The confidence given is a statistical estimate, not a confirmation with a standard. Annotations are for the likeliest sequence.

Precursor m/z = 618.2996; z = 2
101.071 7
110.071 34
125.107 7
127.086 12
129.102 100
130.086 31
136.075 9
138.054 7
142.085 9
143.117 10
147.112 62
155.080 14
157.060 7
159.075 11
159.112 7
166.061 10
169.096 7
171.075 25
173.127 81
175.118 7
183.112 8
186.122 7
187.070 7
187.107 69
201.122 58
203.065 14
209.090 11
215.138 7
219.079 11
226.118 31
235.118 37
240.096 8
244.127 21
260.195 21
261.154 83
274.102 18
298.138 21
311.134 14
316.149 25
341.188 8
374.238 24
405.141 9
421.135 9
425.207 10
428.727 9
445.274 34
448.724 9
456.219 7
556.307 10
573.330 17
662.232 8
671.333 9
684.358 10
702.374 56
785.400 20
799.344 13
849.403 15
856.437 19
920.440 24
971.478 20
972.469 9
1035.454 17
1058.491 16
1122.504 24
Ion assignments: Q immonium = 101.071 | y1-H2O = 129.102 | y1-NH3 = 130.086 | y1 = 147.112 | DA-CO internal = 159.075 | a2 = 173.127 | b2-H2O = 183.112 | DA internal = 187.070 | b2 = 201.122 | SD internal = 203.065 | AM(ox) internal = 219.079 | y2-NH3 = 244.127 | y2 = 261.154 | SDA internal = 274.102 | b3-H2O = 298.138 | b3 = 316.149 | y3 = 374.238 | M(ox)EQ internal = 405.141 | SDAM(ox) internal = 421.135 | y7²⁺ = 425.207 | y4 = 445.274 | y5-NH3 = 556.307 | y5 = 573.330 | y6-H2O = 684.358 | y6 = 702.374 | y7 = 849.403 | y8 = 920.440 | y9-CH4SO = 971.478 | y10 = 1122.504
Plausible peptides:
- ISDAM(ox)EQALNK (confidence 0.99)
Modifications: oxidation on M5
Monoisotopic mass: 1234.5864 Da
Share of listed intensity explained: 61%
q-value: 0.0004
Neutral mass: 1234.585 Da
Residues whose order the peaks leave open: none

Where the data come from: Peptides were generated by digestion with trypsin. The peptides were measured on Q Exactive. These are deconvoluted peaks, so an ion of higher charge, the precursor included, can appear at its 1+ m/z.